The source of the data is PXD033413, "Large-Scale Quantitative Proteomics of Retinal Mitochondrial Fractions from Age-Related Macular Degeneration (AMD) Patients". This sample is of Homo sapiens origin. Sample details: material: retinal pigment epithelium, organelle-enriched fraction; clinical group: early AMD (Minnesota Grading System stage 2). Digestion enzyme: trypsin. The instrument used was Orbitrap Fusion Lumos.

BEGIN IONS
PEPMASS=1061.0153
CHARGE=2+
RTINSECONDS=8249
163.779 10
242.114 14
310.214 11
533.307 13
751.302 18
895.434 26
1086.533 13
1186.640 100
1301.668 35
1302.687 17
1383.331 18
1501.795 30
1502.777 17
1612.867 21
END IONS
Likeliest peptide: TATC[Carbamidomethyl]WSLDPDLTNILASSR, probability 60%
Observed mass: 2120.016 Da
Fragment matches: 533.307 = y5, 1186.640 = y11, 1301.668 = y12, 1501.795 = y14